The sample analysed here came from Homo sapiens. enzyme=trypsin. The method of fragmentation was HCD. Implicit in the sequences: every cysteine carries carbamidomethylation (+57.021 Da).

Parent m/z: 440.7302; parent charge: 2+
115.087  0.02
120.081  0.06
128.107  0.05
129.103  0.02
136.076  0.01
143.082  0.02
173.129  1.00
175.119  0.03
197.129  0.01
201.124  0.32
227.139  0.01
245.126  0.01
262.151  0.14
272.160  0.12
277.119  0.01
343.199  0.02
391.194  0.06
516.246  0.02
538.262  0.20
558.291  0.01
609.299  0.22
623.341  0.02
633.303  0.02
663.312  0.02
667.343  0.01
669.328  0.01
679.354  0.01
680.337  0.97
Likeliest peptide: SIAAFQ[+0.9840]SR
Match confidence: very high
Formula: C38H61N11O13 | Calculated monoisotopic mass: 879.4450 Da | Bonds covered: 6 of 7 | From protein: Hydroperoxide isomerase ALOXE3 (ALOXE3, Q9BYJ1) | Species: Homo sapiens | Stretches of unproven order: S1-I2
Annotated peaks:
| m/z | ion |
|---|---|
| 115.087 | int(AA-CO) |
| 120.081 | Imm-F |
| 143.082 | int(AA) |
| 173.129 | a2 |
| 175.119 | y1 |
| 201.124 | b2 |
| 245.126 | y2-NH3 |
| 262.151 | y2 |
| 272.160 | b3 |
| 277.119 | int(FQ[+0.9840]) |
| 343.199 | b4 |
| 391.194 | y3 |
| 538.262 | y4 |
| 609.299 | y5 |
| 663.312 | y6-NH3 |
| 680.337 | y6 |